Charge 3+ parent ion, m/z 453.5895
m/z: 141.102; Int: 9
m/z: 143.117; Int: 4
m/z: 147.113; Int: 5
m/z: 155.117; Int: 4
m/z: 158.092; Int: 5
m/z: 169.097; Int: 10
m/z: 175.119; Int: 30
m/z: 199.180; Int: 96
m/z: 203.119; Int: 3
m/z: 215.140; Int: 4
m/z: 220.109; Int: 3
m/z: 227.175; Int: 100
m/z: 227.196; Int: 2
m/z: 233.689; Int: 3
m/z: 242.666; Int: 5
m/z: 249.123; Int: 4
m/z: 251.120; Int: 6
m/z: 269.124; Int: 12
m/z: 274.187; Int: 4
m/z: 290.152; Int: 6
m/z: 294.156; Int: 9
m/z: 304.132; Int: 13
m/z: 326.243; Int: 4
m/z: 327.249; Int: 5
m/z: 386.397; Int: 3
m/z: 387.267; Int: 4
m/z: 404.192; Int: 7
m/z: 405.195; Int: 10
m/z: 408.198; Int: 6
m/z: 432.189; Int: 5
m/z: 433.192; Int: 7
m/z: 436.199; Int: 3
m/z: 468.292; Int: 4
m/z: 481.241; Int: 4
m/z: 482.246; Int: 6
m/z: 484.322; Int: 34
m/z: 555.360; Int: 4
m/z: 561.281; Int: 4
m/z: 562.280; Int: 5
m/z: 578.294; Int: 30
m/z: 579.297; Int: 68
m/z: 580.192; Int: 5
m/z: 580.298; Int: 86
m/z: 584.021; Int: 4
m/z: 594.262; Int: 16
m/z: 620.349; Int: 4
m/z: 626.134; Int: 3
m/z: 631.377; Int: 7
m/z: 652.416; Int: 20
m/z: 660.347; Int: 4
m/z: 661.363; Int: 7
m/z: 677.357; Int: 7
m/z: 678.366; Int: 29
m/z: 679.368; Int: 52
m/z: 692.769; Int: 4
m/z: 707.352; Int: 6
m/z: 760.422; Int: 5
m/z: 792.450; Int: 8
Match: [Carbamidomethyl]-VHNEGLPAPIVR
Est. probability: 60%
Not ruled out: VH[Carbamidomethyl]NEGLPAPIVR [15%]
Too few site-determining ions to place the modification firmly.
Observed mass: 1357.747 Da
Fragment matches under the best match: 158.09 [y1-17], 175.12 [y1], 242.67 [y4^2], 269.12 [b4^2], 274.19 [y2], 294.16 [b2], 387.27 [y3], 408.20 [b3], 484.32 [y4], 555.36 [y5], 594.26 [b5], 652.42 [y6], 707.35 [b6]

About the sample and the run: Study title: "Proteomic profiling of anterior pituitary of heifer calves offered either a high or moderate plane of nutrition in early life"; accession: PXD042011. Sample from Bos taurus. The sample: material: anterior pituitary; time: 21 weeks of age. Digestion protease: trypsin. The fragmentation method was HCD, and the measurements were made on Q Exactive HF.